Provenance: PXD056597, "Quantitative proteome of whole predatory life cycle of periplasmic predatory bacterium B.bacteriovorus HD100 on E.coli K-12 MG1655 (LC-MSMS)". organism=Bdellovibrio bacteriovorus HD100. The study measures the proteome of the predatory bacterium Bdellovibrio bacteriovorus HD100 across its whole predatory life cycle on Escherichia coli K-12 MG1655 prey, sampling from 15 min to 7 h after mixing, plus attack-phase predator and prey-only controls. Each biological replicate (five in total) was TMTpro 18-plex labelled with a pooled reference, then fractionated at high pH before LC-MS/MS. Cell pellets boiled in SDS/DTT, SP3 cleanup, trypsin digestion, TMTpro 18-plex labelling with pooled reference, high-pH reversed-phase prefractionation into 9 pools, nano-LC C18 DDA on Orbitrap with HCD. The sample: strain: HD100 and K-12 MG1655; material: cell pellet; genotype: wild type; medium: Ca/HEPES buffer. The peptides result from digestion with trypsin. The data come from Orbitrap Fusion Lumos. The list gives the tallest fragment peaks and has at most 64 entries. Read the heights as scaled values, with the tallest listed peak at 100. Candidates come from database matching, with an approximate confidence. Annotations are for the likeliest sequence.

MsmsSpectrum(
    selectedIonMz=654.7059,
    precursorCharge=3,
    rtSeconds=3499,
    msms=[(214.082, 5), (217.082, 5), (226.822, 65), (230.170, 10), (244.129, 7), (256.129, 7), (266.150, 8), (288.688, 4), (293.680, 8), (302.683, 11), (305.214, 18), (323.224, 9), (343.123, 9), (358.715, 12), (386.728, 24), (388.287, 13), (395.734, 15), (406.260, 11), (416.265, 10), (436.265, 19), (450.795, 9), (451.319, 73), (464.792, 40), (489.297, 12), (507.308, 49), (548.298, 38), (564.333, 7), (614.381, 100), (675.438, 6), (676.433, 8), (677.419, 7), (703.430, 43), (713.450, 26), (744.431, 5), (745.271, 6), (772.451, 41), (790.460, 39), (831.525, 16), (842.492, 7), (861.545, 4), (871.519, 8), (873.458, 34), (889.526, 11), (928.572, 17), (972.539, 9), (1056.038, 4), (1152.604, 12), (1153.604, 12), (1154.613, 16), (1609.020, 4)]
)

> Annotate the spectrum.
451.32 (y1), 614.38 (y2), 713.45 (y3), 842.49 (y4), 406.26 (b1), 507.31 (b2), 703.43 (b4), 790.46 (b5), 889.53 (b6), 489.30 (b2-H2O), 772.45 (b5-H2O), 871.52 (b6-H2O), 675.44 (a4), 217.08 (int(SE)), 244.13 (int(VSG)), 305.21 (tag ion)

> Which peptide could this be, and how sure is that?
1. [TMTpro]-TTPVSVSGSEVYK[TMTpro], near certain